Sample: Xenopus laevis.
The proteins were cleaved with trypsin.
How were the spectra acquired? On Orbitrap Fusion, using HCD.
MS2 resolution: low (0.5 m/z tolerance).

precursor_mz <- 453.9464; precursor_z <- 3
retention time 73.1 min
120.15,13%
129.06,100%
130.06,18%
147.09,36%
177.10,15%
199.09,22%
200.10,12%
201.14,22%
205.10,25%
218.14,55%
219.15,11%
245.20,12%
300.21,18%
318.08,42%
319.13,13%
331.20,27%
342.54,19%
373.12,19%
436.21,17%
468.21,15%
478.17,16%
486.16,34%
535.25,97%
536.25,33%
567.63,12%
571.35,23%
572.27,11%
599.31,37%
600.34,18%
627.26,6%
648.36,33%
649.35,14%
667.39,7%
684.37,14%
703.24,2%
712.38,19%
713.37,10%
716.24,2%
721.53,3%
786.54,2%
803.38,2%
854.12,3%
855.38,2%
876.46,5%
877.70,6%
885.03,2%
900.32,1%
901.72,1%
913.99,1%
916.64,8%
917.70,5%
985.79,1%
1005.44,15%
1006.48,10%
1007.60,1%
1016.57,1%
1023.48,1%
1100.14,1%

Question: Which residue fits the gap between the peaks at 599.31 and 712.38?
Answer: Gap 113.07: leucine or isoleucine (L/I), residue mass 113.08.

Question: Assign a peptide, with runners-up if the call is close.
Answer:
#1 ILKEDILGFLAK 99%

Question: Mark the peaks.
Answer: {"y1": 147.09, "y2": 218.14, "y3": 331.20, "y4": 478.17, "y5": 535.25, "y6": 648.36, "y8": 876.46, "y9": 1005.44, "y10++": 567.63, "b5": 599.31, "b5++": 300.21, "b6": 712.38, "y1-H2O": 129.06, "y2-NH3": 201.14, "a2": 199.09, "a5": 571.35, "imm F": 120.15, "y5 M+1": 536.25, "b5 M+1": 600.34, "y6 M+1": 649.35, "b6 M+1": 713.37, "y9 M+1": 1006.48}

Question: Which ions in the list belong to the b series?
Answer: b5 and b6.